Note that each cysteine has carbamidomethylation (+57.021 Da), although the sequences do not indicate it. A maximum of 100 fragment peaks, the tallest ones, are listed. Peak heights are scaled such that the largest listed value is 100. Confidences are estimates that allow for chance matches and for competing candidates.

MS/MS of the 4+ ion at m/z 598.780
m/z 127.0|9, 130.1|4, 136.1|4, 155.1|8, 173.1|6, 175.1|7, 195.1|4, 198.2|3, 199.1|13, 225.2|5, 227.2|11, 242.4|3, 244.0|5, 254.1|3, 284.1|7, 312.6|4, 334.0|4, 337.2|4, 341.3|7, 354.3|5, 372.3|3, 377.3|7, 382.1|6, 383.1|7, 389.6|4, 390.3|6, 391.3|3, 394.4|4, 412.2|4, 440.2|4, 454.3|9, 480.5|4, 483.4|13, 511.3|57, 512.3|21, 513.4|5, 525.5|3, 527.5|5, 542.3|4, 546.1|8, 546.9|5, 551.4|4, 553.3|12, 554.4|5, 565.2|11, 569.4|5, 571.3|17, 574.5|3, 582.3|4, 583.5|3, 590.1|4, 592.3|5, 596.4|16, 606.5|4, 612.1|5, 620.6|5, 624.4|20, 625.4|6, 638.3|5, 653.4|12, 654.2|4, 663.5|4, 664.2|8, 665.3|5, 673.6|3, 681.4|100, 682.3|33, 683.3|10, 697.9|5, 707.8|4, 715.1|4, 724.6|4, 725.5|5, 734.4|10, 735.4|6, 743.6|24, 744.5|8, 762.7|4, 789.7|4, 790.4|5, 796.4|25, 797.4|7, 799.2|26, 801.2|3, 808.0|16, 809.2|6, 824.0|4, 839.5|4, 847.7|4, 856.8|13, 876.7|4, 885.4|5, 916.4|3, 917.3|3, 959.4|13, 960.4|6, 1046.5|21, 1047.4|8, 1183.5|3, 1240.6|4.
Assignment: RPGAELGPEGSTGHSYNQ[+0.9840]YSQR
Conf.: moderate
Runners-up: RPGAELGPEGSTGHSYNQYSQ[+0.9840]R, very weak; RPGAELGPEGSTGHSYN[+0.9840]QYSQR, very weak
Labelled peaks (top candidate): imm(Y) 136.1; y(1) 175.1; b(2) 254.1; y(3) 390.3; b(9)++ 454.3; b(5) 511.3; b(5) isotope 512.3; y(4) 553.3; y(4) isotope 554.4; y(15)+++ or b(17)+++ 571.3; b(13)-H2O++ or a(6) 596.4; b(6) 624.4; b(6) isotope 625.4; a(7) 653.4; b(7) 681.4; y(5) 682.3; y(5) isotope 683.3; y(13)++ 743.6; y(6) 796.4; y(6) isotope 797.4; y(14)++ 808.0; y(15)++ 856.8; y(7) 959.4; y(7) isotope 960.4; y(8) 1046.5; y(8) isotope 1047.4; y(9) 1183.5; y(10) 1240.6

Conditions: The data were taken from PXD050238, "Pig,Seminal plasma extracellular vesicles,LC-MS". Sample source (organism): Sus scrofa domesticus. Sample conditions: strain: Yorkshire; material: seminal plasma extracellular vesicles; extract: ultracentrifugation-isolated vesicles, urea lysis, FASP trypsin digest. Proteins were proteolysed with trypsin. MS2 spectra: HCD, acquired on Orbitrap Fusion. Low-resolution MS/MS; allow 0.5 m/z on fragment masses.